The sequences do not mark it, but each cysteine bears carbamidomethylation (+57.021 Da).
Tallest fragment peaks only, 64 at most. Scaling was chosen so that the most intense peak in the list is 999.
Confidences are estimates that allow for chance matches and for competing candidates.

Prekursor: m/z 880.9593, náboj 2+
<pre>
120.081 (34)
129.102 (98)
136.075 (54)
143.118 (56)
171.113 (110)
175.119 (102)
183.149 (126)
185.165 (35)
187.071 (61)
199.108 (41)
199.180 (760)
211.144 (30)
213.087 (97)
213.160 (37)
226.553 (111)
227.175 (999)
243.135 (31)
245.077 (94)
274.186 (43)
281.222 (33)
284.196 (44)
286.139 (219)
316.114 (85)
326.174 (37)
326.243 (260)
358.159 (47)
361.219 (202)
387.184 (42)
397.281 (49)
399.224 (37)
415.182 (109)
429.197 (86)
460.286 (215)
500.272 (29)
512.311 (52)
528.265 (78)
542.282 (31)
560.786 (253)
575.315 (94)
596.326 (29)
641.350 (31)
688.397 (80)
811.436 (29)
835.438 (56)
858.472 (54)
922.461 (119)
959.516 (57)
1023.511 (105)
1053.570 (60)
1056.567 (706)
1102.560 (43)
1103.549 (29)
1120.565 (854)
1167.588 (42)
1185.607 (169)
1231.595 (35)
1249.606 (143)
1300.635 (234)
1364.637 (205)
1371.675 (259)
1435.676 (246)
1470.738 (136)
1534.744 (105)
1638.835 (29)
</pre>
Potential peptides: {"LIVADEPTSM[Oxidation]LDVSVR": "firm"}
Formula: C75H129N19O27S; Theoretical neutral mass: 1759.9026 Da; Error: +0.8 ppm; Bonds covered: 14 of 15; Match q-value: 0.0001; Source protein: Oligopeptide/dipeptide ABC transporter, ATP-binding protein (Ferpe_1458, H9UDD4); Location: 179-194; Protein's organism: Fervidobacterium pennivorans; Neutral mass: 1759.904 Da; Residues whose order the peaks leave open: none
Peak identities:
mz,ion
143.118,VA-CO internal
171.113,VA internal
175.119,y1
185.165,IV-CO internal
187.071,AD internal
199.108,PT internal
199.180,a2
213.160,IV internal
227.175,b2
245.077,DE internal
274.186,y2
284.196,IVA internal
286.139,VAD internal
316.114,ADE internal
326.243,b3
361.219,y3
397.281,b4
399.224,IVAD internal
415.182,VADE internal
460.286,y4
512.311,b5
560.786,y10++
575.315,y5
641.350,b6
688.397,y6
835.438,y7
858.472,y8-CH4SO
922.461,y8
959.516,y9-CH4SO
1023.511,y9
1056.567,y10-CH4SO
1102.560,y10-H2O
1103.549,y10-NH3
1120.565,y10
1185.607,y11-CH4SO
1231.595,y11-H2O
1249.606,y11
1300.635,y12-CH4SO
1364.637,y12
1371.675,y13-CH4SO
1435.676,y13
1470.738,y14-CH4SO
1534.744,y14

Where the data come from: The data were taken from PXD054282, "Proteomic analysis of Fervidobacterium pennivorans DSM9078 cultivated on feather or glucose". Sampled organism(s): Fervidobacterium pennivorans DSM 9078. Sample conditions: strain: DSM 9078; genome: CP003260. For digestion, trypsin was used. Spectra from Orbitrap Exploris 480.